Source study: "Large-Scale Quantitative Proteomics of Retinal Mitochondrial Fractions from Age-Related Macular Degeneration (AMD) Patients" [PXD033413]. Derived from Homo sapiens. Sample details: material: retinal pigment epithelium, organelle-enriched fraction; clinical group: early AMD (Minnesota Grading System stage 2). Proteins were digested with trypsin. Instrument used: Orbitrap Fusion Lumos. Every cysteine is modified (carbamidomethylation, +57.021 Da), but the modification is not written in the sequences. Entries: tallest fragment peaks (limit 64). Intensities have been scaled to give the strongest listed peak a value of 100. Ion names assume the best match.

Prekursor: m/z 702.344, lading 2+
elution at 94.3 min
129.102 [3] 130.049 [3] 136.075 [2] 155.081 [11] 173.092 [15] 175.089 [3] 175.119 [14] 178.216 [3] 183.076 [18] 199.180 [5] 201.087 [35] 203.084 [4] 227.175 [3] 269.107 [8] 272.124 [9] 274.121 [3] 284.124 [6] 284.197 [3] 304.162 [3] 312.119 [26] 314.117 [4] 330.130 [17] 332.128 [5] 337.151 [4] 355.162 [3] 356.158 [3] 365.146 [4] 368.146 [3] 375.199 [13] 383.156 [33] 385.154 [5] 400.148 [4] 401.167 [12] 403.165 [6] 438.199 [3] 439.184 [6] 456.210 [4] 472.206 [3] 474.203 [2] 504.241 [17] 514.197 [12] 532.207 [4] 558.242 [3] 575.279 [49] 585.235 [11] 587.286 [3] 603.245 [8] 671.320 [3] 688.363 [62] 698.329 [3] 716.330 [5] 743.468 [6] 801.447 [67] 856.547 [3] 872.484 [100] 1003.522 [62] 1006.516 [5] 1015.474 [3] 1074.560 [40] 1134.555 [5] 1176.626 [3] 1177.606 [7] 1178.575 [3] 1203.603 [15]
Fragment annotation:
173.092  a(2)
175.089  int(AM-28)
175.119  y(1)
183.076  b(2)-18
199.180  int(LL-28)
201.087  b(2)
203.084  int(AM)
227.175  int(LL)
272.124  int(AEA)
274.121  int(AMA)
304.162  y(2)
312.119  b(3)-18
314.117  int(EAM-18)
330.130  b(3)
332.128  int(EAM)
375.199  y(3)
383.156  b(4)-18
401.167  b(4)
403.165  int(AEAM)
504.241  y(4)
514.197  b(5)-18
532.207  b(5)
575.279  y(5)
585.235  b(6)-18
603.245  b(6)
688.363  y(6)
716.330  b(7)
801.447  y(7)
872.484  y(8)
1003.522  y(9)
1074.560  y(10)
1203.603  y(11)
Putative IDs: {"EAEAMALLAEAER": "99%"}
Mods: none
Elemental formula: C58H98N16O22S
Calculated mass: 1402.6762 Da
Matched intensity: 84%
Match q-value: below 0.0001